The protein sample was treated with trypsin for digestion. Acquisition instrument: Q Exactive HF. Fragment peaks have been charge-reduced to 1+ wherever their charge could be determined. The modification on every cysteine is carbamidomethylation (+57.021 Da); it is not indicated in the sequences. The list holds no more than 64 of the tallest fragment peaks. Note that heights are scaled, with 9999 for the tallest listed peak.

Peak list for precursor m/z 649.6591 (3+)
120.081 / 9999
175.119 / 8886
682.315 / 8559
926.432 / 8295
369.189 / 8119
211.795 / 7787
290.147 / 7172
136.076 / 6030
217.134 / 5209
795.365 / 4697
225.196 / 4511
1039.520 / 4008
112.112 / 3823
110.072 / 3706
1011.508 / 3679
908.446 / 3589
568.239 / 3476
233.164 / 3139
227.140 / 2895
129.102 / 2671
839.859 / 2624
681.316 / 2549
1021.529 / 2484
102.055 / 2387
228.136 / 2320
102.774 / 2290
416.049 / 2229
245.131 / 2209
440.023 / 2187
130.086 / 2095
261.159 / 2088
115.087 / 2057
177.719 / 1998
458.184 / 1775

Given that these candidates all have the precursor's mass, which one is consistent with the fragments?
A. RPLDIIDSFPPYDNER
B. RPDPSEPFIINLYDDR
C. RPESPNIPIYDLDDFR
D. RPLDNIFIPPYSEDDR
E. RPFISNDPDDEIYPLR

It's B: RPDPSEPFIINLYDDR. For the b and y ions, the match counts are 1 for A, 11 for B, 1 for C, 2 for D and 1 for E.

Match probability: 0.99
Fragment assignments: 102.055 immonium E; 120.081 immonium F; 136.076 immonium Y; 175.119 y1; 217.134 int. PF-CO; 228.136 int. IN; 233.164 int. FI-CO; 245.131 int. PF; 261.159 int. FI; 290.147 y2; 369.189 b3; 568.239 y4; 681.316 y5; 682.315 b6; 795.365 y6; 908.446 y7; 926.432 b8; 1021.529 y8; 1039.520 b9